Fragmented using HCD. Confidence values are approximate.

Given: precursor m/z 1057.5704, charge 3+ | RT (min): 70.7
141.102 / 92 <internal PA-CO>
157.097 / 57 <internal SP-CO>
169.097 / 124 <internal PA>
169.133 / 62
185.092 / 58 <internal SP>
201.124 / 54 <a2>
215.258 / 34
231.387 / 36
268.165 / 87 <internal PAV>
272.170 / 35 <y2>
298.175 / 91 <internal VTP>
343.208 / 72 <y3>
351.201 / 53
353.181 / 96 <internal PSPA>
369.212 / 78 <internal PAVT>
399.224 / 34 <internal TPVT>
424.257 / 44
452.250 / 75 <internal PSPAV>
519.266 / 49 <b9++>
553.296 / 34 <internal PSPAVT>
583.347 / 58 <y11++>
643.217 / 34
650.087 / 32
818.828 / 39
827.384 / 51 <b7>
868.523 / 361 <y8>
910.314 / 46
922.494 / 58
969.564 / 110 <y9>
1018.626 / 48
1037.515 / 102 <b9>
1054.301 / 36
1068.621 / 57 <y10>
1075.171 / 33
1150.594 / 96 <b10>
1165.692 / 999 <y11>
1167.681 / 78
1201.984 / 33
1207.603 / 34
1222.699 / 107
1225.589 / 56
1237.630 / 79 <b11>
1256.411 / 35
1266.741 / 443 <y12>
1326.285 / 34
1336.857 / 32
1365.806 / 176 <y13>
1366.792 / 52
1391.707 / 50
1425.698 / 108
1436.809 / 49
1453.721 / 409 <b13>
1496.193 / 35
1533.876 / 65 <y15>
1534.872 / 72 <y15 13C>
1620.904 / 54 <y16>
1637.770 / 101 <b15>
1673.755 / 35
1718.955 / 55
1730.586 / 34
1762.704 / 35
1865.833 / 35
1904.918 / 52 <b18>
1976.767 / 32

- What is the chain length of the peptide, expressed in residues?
  30 amino acid residues.

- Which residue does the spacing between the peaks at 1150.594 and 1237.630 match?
  Taking the difference yields 87.036, in agreement with serine (S), residue mass 87.032.

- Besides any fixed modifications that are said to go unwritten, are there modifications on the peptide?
  None to report.

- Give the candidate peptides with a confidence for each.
  LDSPEREPILSSEPSPAVTPVTPTTLIAPR (prob. 99%)

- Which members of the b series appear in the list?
  b7, b9, b10, b11, b13, b15 and b18.